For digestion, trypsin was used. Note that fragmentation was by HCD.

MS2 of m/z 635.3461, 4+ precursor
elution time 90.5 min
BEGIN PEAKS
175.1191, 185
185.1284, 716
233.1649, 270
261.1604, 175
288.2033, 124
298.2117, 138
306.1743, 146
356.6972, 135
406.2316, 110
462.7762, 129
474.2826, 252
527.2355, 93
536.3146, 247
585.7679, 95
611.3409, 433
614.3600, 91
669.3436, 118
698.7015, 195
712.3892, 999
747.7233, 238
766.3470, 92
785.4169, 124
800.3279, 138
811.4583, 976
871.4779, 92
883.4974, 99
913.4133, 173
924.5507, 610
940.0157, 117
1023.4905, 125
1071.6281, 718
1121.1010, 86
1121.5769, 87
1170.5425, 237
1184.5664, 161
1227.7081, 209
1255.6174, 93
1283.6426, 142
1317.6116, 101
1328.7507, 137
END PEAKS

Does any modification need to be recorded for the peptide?
None.

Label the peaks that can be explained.
y5 (712.39) | y6 (811.46) | y8 (1071.63) | b2 (185.13) | y7 (924.55) | y4 (611.34) | int. IF-28 (233.16) | y3 (474.28) | y8^2 (536.31) | y20^3 (747.72) | y10 (1227.71) | y19^3 (698.70) | y1 (175.12) | int. IF (261.16) | y4^2 (306.17) | b3 (298.21) | y11 (1328.75) | y5^2 (356.70) | y7^2 (462.78) | y2 (288.20) | y21^3 (785.42) | y16^2 (940.02) | y6^2 (406.23) | y15^2 (871.48) | y10^2 (614.36) | y20^2 (1121.10)

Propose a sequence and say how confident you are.
IAIFGGTHGNELTGVFLVTHWLR - near certain

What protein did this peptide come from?
Aspartoacylase (Aspa, Q8R3P0), residues 13 to 35.

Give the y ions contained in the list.
y1, y2, y3, y4, y5, y6, y7, y8, y10, y11, y15, y16, y19, y20 and y21.